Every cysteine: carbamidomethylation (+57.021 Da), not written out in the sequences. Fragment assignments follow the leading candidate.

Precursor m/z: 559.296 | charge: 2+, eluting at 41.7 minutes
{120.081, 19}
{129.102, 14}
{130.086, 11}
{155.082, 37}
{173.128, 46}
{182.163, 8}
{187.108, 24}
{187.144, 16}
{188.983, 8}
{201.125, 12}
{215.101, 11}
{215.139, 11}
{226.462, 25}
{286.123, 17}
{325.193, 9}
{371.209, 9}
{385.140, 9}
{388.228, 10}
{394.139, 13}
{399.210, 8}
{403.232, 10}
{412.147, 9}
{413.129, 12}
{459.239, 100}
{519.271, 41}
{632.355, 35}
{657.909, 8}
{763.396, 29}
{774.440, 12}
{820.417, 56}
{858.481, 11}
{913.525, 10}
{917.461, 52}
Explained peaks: y9++ (459.239) | y8 (820.417) | a2 (173.128) | y5 (519.271) | internal PG (155.082) | y6 (632.355) | y7 (763.396) | internal PGM (286.123) | b2 (201.125) | y4 (388.228)
Leading candidate: SIPGMLMAAAR - 0.65; alternatively SLPGMLMAAAR - 0.30
The sequence fits with Ile and with Leu.

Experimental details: Sample conditions: organism: Mycobacterium smegmatis; material: cell lysate immunoprecipitate; treatment: anti-FLAG pull-down; time: 12 h growth. Proteins were proteolysed with trypsin. Setup: orbitrap, HCD.